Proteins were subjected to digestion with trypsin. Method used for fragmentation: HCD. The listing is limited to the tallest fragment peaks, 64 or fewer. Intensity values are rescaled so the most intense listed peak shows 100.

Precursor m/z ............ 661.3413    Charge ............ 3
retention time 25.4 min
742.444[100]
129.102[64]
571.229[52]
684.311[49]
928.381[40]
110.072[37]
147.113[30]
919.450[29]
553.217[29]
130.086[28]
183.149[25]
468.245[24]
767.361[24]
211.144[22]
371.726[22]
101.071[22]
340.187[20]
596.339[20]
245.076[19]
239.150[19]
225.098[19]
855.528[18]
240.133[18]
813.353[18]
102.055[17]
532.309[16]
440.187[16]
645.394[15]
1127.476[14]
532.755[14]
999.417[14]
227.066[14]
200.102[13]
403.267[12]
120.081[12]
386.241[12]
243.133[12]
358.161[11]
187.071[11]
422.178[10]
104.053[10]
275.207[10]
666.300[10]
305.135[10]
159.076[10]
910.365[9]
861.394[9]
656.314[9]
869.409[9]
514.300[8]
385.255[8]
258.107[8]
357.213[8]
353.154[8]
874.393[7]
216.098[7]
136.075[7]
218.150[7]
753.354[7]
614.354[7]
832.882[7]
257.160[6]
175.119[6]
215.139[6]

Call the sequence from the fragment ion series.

Given a precursor m/z of 661.3413 and a charge of 3+, the neutral mass equals 1981.002 Da.

The y ladder begins at 19.018 (water plus a proton) and is read from the C-terminus:
y1 147.113: +128.095 = K
y2 275.207: +128.094 = K
y3 403.267: +128.060 = Q
y4 532.309: +129.042 = E
y5 645.394: +113.085 = L/I
y6 742.444: +97.050 = P
y7 855.528: +113.084 = L/I
Taking the last y ion from MH+ leaves 1126.48 = an unassigned stretch

The b series is read from the N-terminus and starts from a proton (1.007):
b2 225.098: +224.091 = a gap that may be H + S (this step gives no order)
b3 353.154: +128.056 = Q
b4 440.187: +87.033 = S
b5 571.229: +131.042 = M
b6 684.311: +113.082 = L/I
b7 813.353: +129.042 = E
b8 928.381: +115.028 = D
b9 999.417: +71.036 = A
b10 1127.476: +128.059 = Q

Result: [224.091]QSMLEDAQLPLEQKK, incomplete where a mass is shown. Each L may be isoleucine.

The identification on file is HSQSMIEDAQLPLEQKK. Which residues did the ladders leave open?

HS weighs 224.091, for the gap of 224.091.
Peptide mass: 1980.994 Da (calculated).

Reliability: 0.99
What each peak is: 101.07 is imm. Q; 102.06 is imm. E; 104.05 is imm. M; 110.07 is imm. H; 129.10 is y1-H2O; 130.09 is y1-NH3; 147.11 is y1; 159.08 is int DA-CO; 183.15 is int LP-CO; 187.07 is int DA; 200.10 is int AQ; 211.14 is int LP; 215.14 is int IE-CO; 216.10 is int SQ; 225.10 is b2; 227.07 is int ED-H2O; 243.13 is int IE; 245.08 is int ED; 257.16 is int QK; 258.11 is int EQ; 275.21 is y2; 340.19 is int PLE; 353.15 is b3; 358.16 is int IED; 371.73 is y6^2+; 385.26 is y3-H2O; 386.24 is y3-NH3; 403.27 is y3; 422.18 is b4-H2O; 440.19 is b4; 468.25 is int PLEQ; 514.30 is y4-H2O; 532.31 is y4; 553.22 is b5-H2O; 571.23 is b5; 596.34 is int PLEQK; 645.39 is y5; 656.31 is a6; 666.30 is b6-H2O; 684.31 is b6; 742.44 is y6; 813.35 is b7; 855.53 is y7; 910.37 is b8-H2O; 928.38 is b8; 999.42 is b9; 1127.48 is b10